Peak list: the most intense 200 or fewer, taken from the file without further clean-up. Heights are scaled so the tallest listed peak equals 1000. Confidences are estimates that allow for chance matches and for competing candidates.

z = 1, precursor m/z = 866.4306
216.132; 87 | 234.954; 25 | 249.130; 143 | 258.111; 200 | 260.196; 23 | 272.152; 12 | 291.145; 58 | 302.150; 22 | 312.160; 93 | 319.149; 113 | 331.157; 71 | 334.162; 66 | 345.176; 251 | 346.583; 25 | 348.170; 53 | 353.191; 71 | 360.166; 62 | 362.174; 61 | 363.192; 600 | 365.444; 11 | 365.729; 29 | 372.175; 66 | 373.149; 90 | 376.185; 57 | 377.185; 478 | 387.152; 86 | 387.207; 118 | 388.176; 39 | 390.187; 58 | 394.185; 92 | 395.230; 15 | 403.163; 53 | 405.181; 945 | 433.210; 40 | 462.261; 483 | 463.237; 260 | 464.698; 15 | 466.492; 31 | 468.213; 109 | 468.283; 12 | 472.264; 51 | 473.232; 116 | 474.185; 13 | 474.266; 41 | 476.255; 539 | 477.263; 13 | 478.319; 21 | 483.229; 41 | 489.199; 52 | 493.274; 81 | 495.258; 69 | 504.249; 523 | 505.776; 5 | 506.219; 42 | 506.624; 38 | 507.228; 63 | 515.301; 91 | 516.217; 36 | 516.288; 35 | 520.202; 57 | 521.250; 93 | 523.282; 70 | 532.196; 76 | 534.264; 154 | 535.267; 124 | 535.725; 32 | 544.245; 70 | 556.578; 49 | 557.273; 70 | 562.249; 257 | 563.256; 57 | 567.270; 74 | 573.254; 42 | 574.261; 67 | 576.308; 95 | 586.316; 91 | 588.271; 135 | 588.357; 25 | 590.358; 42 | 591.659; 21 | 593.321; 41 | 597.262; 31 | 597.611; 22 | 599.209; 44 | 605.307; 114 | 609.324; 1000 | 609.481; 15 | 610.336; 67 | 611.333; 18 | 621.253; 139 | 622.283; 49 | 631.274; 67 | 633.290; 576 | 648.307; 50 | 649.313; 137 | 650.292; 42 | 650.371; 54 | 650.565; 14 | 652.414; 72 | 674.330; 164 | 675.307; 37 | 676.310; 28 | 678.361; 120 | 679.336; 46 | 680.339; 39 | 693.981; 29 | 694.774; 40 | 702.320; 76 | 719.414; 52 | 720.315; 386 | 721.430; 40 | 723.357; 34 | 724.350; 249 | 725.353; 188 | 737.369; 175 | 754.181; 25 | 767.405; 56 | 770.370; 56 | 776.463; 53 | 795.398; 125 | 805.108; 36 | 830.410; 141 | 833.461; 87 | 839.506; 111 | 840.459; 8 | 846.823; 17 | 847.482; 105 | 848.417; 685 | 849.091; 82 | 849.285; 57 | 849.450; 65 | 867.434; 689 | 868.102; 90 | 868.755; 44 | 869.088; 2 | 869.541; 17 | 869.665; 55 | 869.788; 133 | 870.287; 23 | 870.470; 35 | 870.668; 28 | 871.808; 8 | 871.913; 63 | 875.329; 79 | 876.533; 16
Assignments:
  216.132 y2-H2O+
  258.111 b3+
  345.176 y3-H2O+
  362.174 internal-DFV
  363.192 y3+
  376.185 internal-FVE
  377.185 a4+
  405.181 b4+
  433.210 internal-ADFV
  462.261 y4+
  476.255 a5+
  477.263 a5+ 13C
  504.249 b5+
  605.307 a6+
  609.324 y5+
  610.336 y5+ 13C
  611.333 y5+ 13C2
  633.290 b6+
  702.320 b7-H2O+
  720.315 b7+
  724.350 y6+
  725.353 y6+ 13C
  795.398 y7+
  848.417 prec-H2O+
Proposed peptide: AADFVESK
Confidence in the match: 99%
Lower-ranked matches: none close
Formula: C38H59N9O14
Monoisotopic mass: 865.4181 Da
Intensity explained: 49%
Backbone bonds with an ion: 7 of 7
Protein match: Albumin (ALB, P02768)
Residues: 330-337
Observed mass: 865.423 Da
Order taken from the database: none

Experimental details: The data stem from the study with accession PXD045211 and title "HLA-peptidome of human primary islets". Taxonomy: Homo sapiens. Recorded for this sample: material: pancreatic islets; clinical group: non-diabetic donor; treatment: none (untreated); extract: HLA class I-bound peptides (W6/32 immunoprecipitation). Digestion protocol: none (no protease). Data were collected on timsTOF SCP.